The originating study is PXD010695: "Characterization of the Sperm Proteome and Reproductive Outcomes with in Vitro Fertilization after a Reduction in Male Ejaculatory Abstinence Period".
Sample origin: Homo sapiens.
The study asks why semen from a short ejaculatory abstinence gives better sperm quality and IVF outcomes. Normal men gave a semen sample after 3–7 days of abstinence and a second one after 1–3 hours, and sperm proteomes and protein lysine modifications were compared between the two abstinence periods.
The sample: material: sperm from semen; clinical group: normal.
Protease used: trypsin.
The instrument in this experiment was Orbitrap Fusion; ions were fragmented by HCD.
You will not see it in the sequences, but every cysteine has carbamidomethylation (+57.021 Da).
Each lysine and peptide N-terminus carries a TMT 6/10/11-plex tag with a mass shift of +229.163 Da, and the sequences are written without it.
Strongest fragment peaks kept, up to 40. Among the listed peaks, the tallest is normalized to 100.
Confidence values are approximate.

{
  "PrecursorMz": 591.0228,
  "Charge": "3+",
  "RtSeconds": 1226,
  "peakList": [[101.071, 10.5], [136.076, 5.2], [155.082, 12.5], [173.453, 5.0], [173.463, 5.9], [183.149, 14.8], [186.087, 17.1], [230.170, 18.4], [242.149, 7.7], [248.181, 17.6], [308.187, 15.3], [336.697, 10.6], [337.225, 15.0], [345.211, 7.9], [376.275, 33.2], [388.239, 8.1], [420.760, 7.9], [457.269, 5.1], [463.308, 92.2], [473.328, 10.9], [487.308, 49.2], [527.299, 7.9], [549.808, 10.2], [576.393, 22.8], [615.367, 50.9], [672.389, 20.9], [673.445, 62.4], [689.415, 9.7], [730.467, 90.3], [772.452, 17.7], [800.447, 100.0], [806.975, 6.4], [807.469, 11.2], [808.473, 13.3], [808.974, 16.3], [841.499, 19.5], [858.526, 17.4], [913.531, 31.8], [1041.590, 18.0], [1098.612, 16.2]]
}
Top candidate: GTVQGQLQGPISK
Estimated probability: 0.99
PTMs: only the fixed ones
Theoretical neutral mass: 1770.0405 Da
Precursor error: +3.4 ppm
Matched intensity: 81%
Bond coverage: 11 of 12
Observed mass: 1770.047 Da
Order taken from the database: G1-T2
Fragment assignments: 101.07 Imm-Q; 155.08 GP internal; 186.09 QG internal; 230.17 tag ion; 242.15 QL internal; 337.23 y4++; 376.28 y1+; 388.24 b2+; 420.76 y6-H2O++; 463.31 y2+; 487.31 b3+; 576.39 y3+; 615.37 b4+; 672.39 b5+; 673.45 y4+; 730.47 y5+; 772.45 a6+; 800.45 b6+; 841.50 y6-NH3+; 858.53 y6+; 913.53 b7+; 1041.59 b8+; 1098.61 b9+